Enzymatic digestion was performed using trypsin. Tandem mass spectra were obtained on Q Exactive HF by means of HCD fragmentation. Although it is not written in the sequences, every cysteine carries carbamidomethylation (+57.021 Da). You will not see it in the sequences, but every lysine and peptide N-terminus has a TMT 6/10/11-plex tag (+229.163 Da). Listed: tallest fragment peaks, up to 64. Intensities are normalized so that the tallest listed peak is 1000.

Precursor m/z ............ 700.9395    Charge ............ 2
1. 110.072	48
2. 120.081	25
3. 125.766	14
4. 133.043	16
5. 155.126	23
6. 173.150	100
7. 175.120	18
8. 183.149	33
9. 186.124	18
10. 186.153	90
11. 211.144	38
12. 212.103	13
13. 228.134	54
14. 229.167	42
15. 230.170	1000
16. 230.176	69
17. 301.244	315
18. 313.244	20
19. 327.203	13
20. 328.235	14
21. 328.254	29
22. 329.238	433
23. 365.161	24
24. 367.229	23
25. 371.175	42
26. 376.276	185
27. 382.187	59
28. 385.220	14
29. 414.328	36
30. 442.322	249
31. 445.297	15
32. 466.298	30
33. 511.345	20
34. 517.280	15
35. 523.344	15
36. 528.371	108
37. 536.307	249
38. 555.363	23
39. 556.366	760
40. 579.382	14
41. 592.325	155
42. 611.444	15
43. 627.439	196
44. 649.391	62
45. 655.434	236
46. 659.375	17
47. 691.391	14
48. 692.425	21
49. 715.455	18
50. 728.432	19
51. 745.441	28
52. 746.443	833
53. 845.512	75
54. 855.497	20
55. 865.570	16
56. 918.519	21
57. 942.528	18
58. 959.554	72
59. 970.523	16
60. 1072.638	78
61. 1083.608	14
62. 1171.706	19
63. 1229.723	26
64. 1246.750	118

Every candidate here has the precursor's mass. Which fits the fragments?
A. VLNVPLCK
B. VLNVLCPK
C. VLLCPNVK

Final answer: A, VLNVPLCK. Matches (b and y ions) = 12 for A, 9 for B and 5 for C.

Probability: 99%
What each peak is: 376.276 [y1]; 536.307 [y2]; 649.391 [y3]; 746.443 [y4]; 845.512 [y5]; 959.554 [y6]; 1072.638 [y7]; 329.238 [b1]; 442.322 [b2]; 556.366 [b3]; 655.434 [b4]; 865.570 [b6]; 728.432 [y4-H2O]; 942.528 [y6-NH3]; 301.244 [a1]; 414.328 [a2]; 528.371 [a3]; 627.439 [a4]; 692.425 [precursor-NH3++]; 183.149 [int PL-CO]; 211.144 [int PL]; 228.134 [int LN]; 327.203 [int LNV]; 371.175 [int PLC]; 133.043 [C(cam) immonium]; 230.170 [intact tag]